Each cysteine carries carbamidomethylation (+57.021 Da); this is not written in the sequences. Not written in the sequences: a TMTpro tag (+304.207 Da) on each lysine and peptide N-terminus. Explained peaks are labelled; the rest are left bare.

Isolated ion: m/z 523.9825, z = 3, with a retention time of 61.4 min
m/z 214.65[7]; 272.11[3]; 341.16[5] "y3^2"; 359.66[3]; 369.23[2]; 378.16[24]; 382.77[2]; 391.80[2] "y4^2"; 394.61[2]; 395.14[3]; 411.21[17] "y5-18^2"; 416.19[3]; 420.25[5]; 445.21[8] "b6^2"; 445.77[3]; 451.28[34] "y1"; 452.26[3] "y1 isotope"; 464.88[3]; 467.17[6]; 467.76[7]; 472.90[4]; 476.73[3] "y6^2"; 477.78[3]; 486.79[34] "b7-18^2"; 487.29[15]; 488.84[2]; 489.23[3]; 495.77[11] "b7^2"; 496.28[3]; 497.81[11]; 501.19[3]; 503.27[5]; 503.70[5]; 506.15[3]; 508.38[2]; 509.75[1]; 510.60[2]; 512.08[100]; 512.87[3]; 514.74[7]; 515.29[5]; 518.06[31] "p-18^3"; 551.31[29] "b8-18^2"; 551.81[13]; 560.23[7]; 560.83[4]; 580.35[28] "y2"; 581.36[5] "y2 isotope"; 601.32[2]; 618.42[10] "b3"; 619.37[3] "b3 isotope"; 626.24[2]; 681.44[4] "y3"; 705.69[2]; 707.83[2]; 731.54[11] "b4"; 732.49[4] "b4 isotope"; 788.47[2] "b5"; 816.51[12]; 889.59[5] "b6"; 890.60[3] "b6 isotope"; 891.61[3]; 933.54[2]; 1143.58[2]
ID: DVVIGTTEK
Match confidence: firm
PTMs: only the fixed ones; Theoretical neutral mass: 1568.9271 Da; Explained intensity: 46%; Bond coverage: 6 of 8; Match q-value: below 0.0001; From protein: Calcium-binding protein (KY5_3621c, A0A291QAC4); Protein's organism: Streptomyces formicae; Neutral mass: 1568.926 Da; Order not fixed by the main ion series: D1-V3

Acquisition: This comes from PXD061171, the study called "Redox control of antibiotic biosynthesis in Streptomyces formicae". Source organism: Streptomyces formicae. Sample conditions: material: whole-cell biomass; medium: SFM agar; time: 5 days growth. Digestion enzyme: trypsin. The instrument in this experiment was Orbitrap Eclipse; ions were fragmented by CID. Expect fragment mass errors of up to 0.5 m/z.